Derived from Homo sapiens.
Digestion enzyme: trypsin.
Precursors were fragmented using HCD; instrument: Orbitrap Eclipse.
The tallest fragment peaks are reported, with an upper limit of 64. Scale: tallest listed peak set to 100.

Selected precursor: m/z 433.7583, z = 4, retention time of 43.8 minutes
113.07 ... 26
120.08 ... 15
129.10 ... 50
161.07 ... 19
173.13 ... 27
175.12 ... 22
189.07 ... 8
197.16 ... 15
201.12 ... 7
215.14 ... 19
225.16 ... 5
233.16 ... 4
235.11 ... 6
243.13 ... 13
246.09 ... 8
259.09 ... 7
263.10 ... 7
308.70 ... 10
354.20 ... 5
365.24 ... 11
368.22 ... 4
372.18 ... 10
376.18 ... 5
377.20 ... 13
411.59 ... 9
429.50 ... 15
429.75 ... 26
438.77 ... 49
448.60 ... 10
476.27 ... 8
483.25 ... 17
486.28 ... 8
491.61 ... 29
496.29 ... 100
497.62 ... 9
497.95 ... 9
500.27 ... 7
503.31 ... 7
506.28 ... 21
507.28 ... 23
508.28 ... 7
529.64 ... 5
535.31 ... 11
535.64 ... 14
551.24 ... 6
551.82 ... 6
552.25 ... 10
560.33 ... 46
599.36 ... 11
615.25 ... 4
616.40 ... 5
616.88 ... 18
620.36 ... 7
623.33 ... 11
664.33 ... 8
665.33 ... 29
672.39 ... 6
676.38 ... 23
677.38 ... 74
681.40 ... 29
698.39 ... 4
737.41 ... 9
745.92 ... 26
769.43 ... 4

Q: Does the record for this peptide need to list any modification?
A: No modifications to list.

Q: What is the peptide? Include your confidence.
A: KIEEIKDFLLTARR
P(correct): 99%

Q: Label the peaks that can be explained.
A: 120.08 F immonium, 175.12 y1, 215.14 internal LT, 225.16 b2-NH3, 235.11 internal DF-CO, 243.13 internal IE, 259.09 internal EE, 263.10 internal DF, 308.70 y5++, 354.20 b3-NH3, 365.24 y6++, 372.18 internal IEE, 376.18 internal DFL, 411.59 y10+++, 429.50 precursor-NH3++++, 429.75 precursor-NH3++++ M+1, 438.77 y7++, 483.25 b4-NH3, 486.28 y4-NH3, 496.29 y8++, 497.62 y12+++, 497.95 y12+++ M+1, 500.27 b4, 503.31 y4, 535.31 y13+++, 535.64 y13+++ M+1, 551.82 y9-NH3++, 560.33 y9++, 599.36 y5-NH3, 616.88 y10++, 672.39 y11-H2O++, 681.40 y11++, 737.41 y12-NH3++, 745.92 y12++

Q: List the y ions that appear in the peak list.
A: y1, y4, y5, y6, y7, y8, y9, y10, y11, y12 and y13.

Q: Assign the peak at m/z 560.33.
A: m/z 560.33 corresponds to y9++, i.e. the last 9 residues (KDFLLTARR), charge 2+.